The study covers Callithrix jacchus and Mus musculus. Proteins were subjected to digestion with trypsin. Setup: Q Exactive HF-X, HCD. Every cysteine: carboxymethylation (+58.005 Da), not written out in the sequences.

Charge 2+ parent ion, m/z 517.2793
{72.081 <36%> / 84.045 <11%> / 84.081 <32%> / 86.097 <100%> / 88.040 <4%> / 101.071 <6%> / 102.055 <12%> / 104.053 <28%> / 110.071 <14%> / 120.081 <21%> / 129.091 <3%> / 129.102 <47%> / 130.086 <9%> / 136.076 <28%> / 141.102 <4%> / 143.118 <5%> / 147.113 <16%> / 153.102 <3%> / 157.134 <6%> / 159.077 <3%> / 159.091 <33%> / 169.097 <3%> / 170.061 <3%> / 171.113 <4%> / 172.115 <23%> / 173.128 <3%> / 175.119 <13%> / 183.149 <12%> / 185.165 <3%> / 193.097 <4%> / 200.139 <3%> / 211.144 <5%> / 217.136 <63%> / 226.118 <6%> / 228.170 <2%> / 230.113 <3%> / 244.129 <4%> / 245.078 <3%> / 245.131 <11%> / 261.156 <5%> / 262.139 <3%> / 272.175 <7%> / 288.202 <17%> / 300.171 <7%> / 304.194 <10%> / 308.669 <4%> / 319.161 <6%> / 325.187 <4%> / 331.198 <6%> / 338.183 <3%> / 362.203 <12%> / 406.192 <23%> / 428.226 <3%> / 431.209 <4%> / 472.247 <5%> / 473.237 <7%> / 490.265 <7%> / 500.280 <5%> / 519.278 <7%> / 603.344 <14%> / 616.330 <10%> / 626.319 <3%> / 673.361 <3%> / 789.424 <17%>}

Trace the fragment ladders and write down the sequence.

In neutral form, the 2+ precursor at m/z 517.2793 has a mass of 1032.544 Da.

y series, C-terminal end first, starting from the mass of water plus a proton (19.018):
y1 147.113: +128.095 = K
y2 261.156: +114.043 = N
y3 362.203: +101.047 = T
y4 490.265: +128.062 = Q
y5 603.344: +113.079 = L/I
y6 789.424: +186.080 = W
Gap between the last y ion and the whole peptide (MH+): 244.13 = perhaps F + P, or L/I + M (order unknown)

From a start of one proton (1.007), the b ions read from the N-terminal end:
b2 245.131: +244.124 = perhaps F + P, or L/I + M (order unknown)
b3 431.209: +186.078 = W

Sequence with mass gaps: <gap 244.124>WLQTNK. L is written for L/I.

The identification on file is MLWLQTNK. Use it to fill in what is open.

The gap of 244.124 is ML, calculated 244.125.
Calculated mass 1032.543 Da; observed 1032.544 Da.

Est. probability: 0.99
Assignments: 147.11 [y1 +K]; 261.16 [y2 +N]; 362.20 [y3 +T]; 490.27 [y4 +Q]; 603.34 [y5 +L]; 789.42 [y6 +W]; 245.13 [b2 +ML]; 431.21 [b3 +W]; 129.10 [y1-H2O]; 130.09 [y1-NH3]; 244.13 [y2-NH3]; 472.25 [y4-H2O]; 473.24 [y4-NH3]; 217.14 [a2]; 230.11 [int(QT)]; 272.18 [int(LW-CO)]; 300.17 [int(LW)]; 428.23 [int(WLQ)]; 84.05 [Q-NH3 immonium]; 84.08 [K-NH3 immonium]; 86.10 [L/I immonium]; 101.07 [Q immonium]; 104.05 [M immonium]; 159.09 [W immonium]